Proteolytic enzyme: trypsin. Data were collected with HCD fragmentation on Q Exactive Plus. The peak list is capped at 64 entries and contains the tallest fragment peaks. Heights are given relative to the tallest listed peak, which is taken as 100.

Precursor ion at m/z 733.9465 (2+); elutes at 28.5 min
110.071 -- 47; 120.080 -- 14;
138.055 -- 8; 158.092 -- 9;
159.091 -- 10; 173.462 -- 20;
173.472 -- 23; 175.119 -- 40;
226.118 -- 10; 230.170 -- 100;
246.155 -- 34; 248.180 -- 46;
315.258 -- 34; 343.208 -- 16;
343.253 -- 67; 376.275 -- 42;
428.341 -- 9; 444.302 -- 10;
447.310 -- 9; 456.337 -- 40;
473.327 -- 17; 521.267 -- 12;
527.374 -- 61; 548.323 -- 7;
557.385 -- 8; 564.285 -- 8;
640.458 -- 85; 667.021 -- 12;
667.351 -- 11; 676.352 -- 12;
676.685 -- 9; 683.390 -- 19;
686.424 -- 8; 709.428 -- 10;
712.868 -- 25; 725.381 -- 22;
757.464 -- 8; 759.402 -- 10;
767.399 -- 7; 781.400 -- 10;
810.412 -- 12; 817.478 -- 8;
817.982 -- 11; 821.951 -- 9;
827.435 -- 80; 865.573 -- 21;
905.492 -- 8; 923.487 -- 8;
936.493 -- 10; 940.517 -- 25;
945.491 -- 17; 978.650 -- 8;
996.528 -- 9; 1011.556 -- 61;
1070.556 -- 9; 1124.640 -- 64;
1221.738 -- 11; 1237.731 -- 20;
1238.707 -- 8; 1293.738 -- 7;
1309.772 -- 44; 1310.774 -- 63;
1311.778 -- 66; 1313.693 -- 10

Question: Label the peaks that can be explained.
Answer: 158.09 (y1-17) | 175.12 (y1) | 226.12 (internal-PQ) | 230.17 (intact tag) | 246.16 (y2) | 315.26 (a1) | 343.25 (b1) | 428.34 (a2) | 456.34 (b2) | 527.37 (b3) | 640.46 (b4) | 810.41 (y7-17) | 827.44 (y7) | 865.57 (b6) | 923.49 (y8-17) | 940.52 (y8) | 978.65 (b7) | 1011.56 (y9) | 1124.64 (y10) | 1221.74 (b9)

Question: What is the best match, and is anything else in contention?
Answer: [TMT6plex]-LIALPQLNEAR [0.99]

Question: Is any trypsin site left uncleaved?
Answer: Zero missed sites.